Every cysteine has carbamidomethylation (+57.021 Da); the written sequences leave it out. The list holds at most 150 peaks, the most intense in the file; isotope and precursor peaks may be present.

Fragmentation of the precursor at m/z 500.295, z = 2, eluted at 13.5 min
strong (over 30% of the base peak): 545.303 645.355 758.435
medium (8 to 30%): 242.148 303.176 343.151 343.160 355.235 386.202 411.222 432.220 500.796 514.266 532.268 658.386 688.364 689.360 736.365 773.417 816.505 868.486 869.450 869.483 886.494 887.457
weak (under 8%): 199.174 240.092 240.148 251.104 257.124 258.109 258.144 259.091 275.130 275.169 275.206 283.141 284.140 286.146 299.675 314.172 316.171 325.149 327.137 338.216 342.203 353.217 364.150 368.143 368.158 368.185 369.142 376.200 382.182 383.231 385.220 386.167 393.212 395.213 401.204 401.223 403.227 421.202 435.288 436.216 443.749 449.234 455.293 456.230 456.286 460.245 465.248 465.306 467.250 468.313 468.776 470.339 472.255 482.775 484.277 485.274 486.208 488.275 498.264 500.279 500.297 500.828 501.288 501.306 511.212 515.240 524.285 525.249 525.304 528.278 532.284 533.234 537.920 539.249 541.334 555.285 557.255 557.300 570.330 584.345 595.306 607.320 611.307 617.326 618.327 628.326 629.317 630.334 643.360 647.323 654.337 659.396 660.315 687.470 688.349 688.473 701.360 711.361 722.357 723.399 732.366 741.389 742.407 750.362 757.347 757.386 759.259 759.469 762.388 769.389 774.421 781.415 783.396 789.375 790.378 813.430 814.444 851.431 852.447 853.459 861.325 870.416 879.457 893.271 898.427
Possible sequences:
1. LQLLEQQK	confident
PTMs: none; Bonds covered: 6 of 7; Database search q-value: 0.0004; Source protein: Vacuole morphology and inheritance protein 14 (VAC14, Q06708); Residues: 709-716; Taxon: Saccharomyces cerevisiae; Observed mass: 998.575 Da
Assignments: 275.169 = y2, 403.227 = y3, 532.268 = y4, 645.355 = y5, 758.435 = y6, 886.494 = y7, 443.749 = y7 2+, 242.148 = b2, 468.313 = b4, 258.144 = y2-NH3, 386.202 = y3-NH3, 515.240 = y4-NH3, 628.326 = y5-NH3, 314.172 = y5-H2O 2+, 868.486 = y7-H2O, 257.124 = QQ internal, 258.109 = EQ internal, 386.167 = EQQ internal

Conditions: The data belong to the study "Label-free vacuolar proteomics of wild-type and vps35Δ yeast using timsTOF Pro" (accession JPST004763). Source species: Saccharomyces cerevisiae. Conditions of this sample: strain: BY4741; material: isolated vacuoles; genotype: wild type; time: stationary phase. Digested with trypsin. The experiment used timsTOF Pro as its mass spectrometer.